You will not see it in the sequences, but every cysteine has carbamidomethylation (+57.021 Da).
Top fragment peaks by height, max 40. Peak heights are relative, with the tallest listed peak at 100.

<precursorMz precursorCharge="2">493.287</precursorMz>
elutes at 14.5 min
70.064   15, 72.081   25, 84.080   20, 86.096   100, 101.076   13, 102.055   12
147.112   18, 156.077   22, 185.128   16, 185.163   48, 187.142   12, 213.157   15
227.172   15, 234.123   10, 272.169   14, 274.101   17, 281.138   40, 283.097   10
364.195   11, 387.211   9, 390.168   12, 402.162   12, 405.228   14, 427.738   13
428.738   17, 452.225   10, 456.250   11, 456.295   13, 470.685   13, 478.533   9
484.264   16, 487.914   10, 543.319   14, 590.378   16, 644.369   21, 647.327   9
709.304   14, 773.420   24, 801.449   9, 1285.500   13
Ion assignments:
70.064: imm(P)
72.081: imm(V)
86.096: imm(L/I)
102.055: imm(E)
185.128: int(AL)
185.163: a2
213.157: b2
272.169: y2
387.211: y7 2+
427.738: y8-H2O 2+
456.295: y4
543.319: y5
644.369: y6
773.420: y7
Hits:
1. LVETSALPR (0.99)
Matched intensity: 48%

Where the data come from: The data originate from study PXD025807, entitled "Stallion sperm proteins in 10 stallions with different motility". Sample organism: Equus caballus. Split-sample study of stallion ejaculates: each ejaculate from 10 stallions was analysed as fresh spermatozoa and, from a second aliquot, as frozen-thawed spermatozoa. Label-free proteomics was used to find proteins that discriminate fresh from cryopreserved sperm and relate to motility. Experimental condition: material: spermatozoa; method: reversed-phase UHPLC, positive ESI, Q-TOF, auto MS/MS, label-free. Proteolytic enzyme: trypsin. Fragmentation was carried out by CID.